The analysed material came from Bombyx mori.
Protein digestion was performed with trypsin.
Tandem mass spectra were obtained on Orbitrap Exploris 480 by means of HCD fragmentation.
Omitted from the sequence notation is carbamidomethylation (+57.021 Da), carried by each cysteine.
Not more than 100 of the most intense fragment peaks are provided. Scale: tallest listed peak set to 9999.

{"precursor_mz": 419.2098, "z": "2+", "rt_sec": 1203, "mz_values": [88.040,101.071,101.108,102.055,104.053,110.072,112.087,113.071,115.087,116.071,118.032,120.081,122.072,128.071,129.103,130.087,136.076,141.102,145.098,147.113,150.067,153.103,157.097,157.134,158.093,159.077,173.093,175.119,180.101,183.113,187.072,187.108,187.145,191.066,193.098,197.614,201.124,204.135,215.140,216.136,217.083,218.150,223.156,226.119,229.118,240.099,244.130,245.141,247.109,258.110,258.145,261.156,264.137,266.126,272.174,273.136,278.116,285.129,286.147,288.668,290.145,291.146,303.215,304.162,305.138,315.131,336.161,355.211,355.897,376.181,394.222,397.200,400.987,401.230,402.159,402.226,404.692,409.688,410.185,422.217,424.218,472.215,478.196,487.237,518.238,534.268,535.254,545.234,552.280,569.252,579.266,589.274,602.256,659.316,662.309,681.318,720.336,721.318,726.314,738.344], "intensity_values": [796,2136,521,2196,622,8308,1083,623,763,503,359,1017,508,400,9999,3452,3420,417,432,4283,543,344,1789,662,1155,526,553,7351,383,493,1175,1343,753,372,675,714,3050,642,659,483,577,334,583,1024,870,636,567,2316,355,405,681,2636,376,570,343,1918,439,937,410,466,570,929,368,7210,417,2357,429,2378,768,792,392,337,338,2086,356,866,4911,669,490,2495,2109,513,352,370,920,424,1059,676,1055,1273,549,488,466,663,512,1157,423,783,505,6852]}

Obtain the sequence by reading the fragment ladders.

The precursor appears at m/z 419.2098 with charge 2+; its neutral mass is 836.405 Da.

For the y series, read from the C-terminus and start from water plus a proton (19.018):
y1 147.113: +128.095 = K
y2 261.156: +114.043 = N
y3 424.218: +163.062 = Y
y4 552.280: +128.062 = Q
y5 681.318: +129.038 = E
y6 738.344: +57.026 = G
Last y ion to MH+: 99.07 = V

Spectrum assigned to VGEQYNK (calc. 836.403 Da).

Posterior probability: 0.99
Annotation:
129.103  a2
738.344  y6
147.113  y1
130.087  y1-NH3
136.076  imm Y
261.156  y2
315.131  int(GEQ)
102.055  imm E
101.071  imm Q
424.218  y3
157.097  b2
681.318  y5
535.254  y4-NH3
552.280  y4
721.318  y6-NH3
258.145  a3
244.130  y2-NH3
101.108  imm K
534.268  y4-H2O
720.336  y6-H2O
478.196  int(GEQY)